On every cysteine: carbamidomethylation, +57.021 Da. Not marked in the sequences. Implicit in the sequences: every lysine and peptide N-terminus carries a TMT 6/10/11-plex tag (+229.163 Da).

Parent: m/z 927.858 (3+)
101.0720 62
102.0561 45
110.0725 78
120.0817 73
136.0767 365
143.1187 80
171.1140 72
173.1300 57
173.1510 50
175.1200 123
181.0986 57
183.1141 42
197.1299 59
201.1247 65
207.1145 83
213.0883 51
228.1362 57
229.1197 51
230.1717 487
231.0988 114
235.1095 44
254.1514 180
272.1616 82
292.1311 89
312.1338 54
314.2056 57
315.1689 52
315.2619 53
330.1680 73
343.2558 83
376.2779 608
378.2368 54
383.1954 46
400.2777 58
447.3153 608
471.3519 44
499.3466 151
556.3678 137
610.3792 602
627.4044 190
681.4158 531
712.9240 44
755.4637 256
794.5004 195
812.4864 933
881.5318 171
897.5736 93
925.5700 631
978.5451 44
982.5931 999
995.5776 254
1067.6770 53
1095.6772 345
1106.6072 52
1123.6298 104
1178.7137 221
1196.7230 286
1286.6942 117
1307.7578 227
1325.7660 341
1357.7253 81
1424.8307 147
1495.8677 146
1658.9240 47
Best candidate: LGVGAQGLGLTEVAYQNSLAYAK
Confidence: secure, 99%
Modifications: only the fixed ones | Monoisotopic mass: 2780.5478 Da | Intensity explained: 94% | Bonds covered: 22 of 22 | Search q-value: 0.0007 | Protein match: 3-methylmercaptopropionyl-CoA dehydrogenase (acaD, Q0KEG1) | Residues: 298-320 | Organism: Cupriavidus necator | Neutral mass: 2780.552 Da | Stretches of unproven order: none
Peak assignments: 101.07 is immonium Q | 102.06 is immonium E | 136.08 is immonium Y | 143.12 is GL-CO internal | 171.11 is GL internal | 173.13 is SL-CO internal | 183.11 is SL-H2O internal | 201.12 is SL internal | 207.11 is AY-CO internal | 213.09 is TE-H2O internal | 228.14 is VGA internal | 229.12 is EV internal | 230.17 is cleaved tag | 231.10 is TE internal | 235.11 is AY internal | 254.15 is GLT-H2O internal | 272.16 is GLT internal | 292.13 is YQ internal | 315.17 is NSL internal | 315.26 is a1 | 330.17 is TEV internal | 343.26 is b1 | 376.28 is y1 | 400.28 is b2 | 447.32 is y2 | 471.35 is a3 | 499.35 is b3 | 556.37 is b4 | 610.38 is y3 | 627.40 is b5 | 681.42 is y4 | 755.46 is b6 | 794.50 is y5 | 812.49 is b7 | 881.53 is y6 | 897.57 is a8 | 925.57 is b8 | 978.55 is y7-NH3 | 982.59 is b9 | 995.58 is y7 | 1067.68 is a10 | 1095.68 is b10 | 1106.61 is y8-NH3 | 1123.63 is y8 | 1178.71 is b11-H2O | 1196.72 is b11 | 1286.69 is y9 | 1307.76 is b12-H2O | 1325.77 is b12 | 1357.73 is y10 | 1424.83 is b13 | 1495.87 is b14 | 1658.92 is b15

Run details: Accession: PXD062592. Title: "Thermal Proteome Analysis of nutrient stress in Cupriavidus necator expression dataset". The sample derives from Cupriavidus necator H16. Sample conditions: strain: H16; material: cells. Enzyme used for proteolysis: trypsin. Instrument = Q Exactive. Charge deconvolution was applied to those fragments whose charge was readable.